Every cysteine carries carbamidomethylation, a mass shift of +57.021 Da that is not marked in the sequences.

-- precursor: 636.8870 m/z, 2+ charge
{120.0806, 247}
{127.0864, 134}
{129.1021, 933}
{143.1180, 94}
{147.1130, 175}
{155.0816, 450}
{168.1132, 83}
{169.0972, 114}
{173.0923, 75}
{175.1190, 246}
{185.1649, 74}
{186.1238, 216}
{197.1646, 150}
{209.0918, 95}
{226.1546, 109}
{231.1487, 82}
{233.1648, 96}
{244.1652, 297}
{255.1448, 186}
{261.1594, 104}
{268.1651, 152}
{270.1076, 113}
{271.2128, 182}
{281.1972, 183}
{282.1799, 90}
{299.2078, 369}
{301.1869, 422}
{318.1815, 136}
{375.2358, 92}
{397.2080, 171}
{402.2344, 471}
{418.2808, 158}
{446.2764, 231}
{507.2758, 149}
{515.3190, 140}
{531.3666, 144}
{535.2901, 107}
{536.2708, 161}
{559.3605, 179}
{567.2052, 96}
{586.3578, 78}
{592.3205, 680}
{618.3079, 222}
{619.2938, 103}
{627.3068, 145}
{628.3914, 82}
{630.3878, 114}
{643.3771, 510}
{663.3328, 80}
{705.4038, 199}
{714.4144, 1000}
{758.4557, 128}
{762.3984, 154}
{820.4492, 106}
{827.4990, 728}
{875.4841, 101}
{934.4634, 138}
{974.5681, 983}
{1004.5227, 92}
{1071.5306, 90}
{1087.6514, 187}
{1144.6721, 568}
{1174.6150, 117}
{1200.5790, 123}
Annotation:
- 714.4144: y8
- 974.5681: y10
- 129.1021: y1-H2O
- 827.4990: y9
- 1144.6721: y12
- 643.3771: y7
- 402.2344: y4
- 155.0816: GP internal
- 301.1869: y3
- 299.2078: b3
- 244.1652: y2
- 120.0806: imm(F)
- 446.2764: b4
- 186.1238: b2
- 1087.6514: y11
- 281.1972: b3-H2O
- 271.2128: a3
- 559.3605: b5
- 147.1130: y1
- 418.2808: a4
- 531.3666: a5
- 515.3190: y5
- 318.1815: GIF internal
- 127.0864: GP-CO internal
- 758.4557: b8
- 169.0972: b2-NH3
- 226.1546: y2-H2O
- 261.1594: IF internal
- 233.1648: IF-CO internal
- 282.1799: b3-NH3
- 168.1132: b2-H2O
- 586.3578: y6
Call: KGIFLAGAITGPK
Match confidence: confident, 99%
Modified residues: none; Calculated monoisotopic mass: 1271.7602 Da; Intensity explained: 68%; Bonds covered: 12 of 12; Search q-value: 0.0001; Measured neutral mass: 1271.759 Da

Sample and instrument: Sample details: organism: Metallosphaera javensis; material: whole cells; treatment: none (host monoculture). Proteolysis: trypsin. Recorded with HCD fragmentation (instrument: Orbitrap Exploris 480).